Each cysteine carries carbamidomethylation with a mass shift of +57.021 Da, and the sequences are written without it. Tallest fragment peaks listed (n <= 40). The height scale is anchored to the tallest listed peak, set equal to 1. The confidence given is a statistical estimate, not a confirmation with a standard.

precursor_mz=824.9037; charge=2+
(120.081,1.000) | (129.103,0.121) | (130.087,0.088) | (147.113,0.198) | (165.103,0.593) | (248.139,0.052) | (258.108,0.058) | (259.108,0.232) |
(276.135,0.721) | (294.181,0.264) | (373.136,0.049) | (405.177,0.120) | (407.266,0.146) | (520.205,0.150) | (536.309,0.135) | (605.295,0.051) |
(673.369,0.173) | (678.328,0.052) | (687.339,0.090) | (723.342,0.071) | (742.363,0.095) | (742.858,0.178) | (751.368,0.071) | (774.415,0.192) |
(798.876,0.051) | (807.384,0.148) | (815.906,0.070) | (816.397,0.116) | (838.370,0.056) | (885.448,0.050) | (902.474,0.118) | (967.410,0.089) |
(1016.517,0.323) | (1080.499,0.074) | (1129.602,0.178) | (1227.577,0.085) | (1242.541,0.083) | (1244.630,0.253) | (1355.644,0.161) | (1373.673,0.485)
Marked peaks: 147.113 = y1 +K, 294.181 = y2 +F, 407.266 = y3 +L, 536.309 = y4 +E, 673.369 = y5 +H, 774.415 = y6 +T, 902.474 = y7 +Q, 1016.517 = y8 +N, 1129.602 = y9 +L, 1244.630 = y10 +D, 1373.673 = y11 +E, 687.339 = y11^2, 751.368 = y12^2 +Q, 276.135 = b2 +FQ, 405.177 = b3 +E, 520.205 = b4 +D, 1242.541 = b10, 129.103 = y1-H2O, 130.087 = y1-NH3, 885.448 = y7-NH3, 742.363 = y12-H2O^2, 259.108 = b2-NH3, 248.139 = a2, 816.397 = parent-NH3^2, 258.108 = internal QE, 373.136 = internal QED, 120.081 = immonium F
First choice: FQEDLNQTHELFK
Assignment confidence: very strong, 99%
Also possible: none in contention
Modified residues: none
Calculated mass: 1647.7893 Da
Mass error: +2.2 ppm
Species: Photorhabdus laumondii
Observed mass: 1647.793 Da
Stretches of unproven order: none

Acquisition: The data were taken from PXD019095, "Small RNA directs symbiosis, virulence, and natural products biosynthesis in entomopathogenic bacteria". Sample species: Photorhabdus laumondii. The proteins were cleaved with trypsin. The instrument used was Q Exactive.